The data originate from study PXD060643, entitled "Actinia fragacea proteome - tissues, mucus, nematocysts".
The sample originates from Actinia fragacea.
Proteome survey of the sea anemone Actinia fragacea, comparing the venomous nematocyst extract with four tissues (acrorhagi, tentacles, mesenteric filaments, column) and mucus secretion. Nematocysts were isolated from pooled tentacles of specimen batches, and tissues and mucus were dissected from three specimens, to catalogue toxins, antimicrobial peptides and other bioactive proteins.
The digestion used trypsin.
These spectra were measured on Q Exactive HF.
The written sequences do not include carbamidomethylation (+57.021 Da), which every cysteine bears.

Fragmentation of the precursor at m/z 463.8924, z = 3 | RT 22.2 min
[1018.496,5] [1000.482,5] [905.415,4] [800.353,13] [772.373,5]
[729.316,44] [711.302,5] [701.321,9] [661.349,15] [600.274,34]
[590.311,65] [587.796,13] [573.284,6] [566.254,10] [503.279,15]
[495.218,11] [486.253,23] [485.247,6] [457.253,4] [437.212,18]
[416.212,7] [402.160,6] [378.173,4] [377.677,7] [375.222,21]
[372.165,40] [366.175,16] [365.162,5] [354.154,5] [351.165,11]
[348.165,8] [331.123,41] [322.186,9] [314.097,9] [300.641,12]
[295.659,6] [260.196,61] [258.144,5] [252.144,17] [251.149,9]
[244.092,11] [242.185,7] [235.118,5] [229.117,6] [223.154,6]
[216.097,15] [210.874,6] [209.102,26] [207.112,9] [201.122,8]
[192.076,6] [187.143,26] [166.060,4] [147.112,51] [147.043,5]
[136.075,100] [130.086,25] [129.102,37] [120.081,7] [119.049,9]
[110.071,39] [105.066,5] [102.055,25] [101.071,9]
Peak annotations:
y1 +K 147.112
y2 +I 260.196
y3 +D 375.222
y4 +Q 503.279
y4++ 252.144
y5 +S 590.311
y5++ 295.659
y6 +A 661.349
y8 +DE 905.415
y9 +L 1018.496
b3 +YAH 372.165
b4 +L 485.247
b5 +D 600.274
b5++ 300.641
b6 +E 729.316
b6++ 365.162
b7 +A 800.353
y1-H2O 129.102
y1-NH3 130.086
y2-H2O 242.185
y4-NH3 486.253
y5-NH3 573.284
y7-H2O 772.373
y9-H2O 1000.482
b3-H2O 354.154
b6-H2O 711.302
a2 207.112
a4 457.253
a6 701.321
int(LD-CO) 201.122
int(AH) 209.102
int(SQ) 216.097
int(HL-CO) 223.154
int(LD) 229.117
int(QD) 244.092
int(HL) 251.149
int(AHL) 322.186
int(SQD) 331.123
int(HLD) 366.175
int(ASQD) 402.160
int(AHLD) 437.212
int(HLDE) 495.218
imm Q 101.071
imm E 102.055
imm H 110.071
imm Y 136.075
What it could be:
1) YAHLDEASQDIK [very high]
PTMs: none
Molecular formula: C60H92N16O22
Calculated mass: 1388.6572 Da
Mass error: -1.3 ppm
Share of listed intensity explained: 86%
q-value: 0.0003
Protein: Fascin (LOC116297236, A0A6P8I187)
Location: 140-151
Neutral mass: 1388.655 Da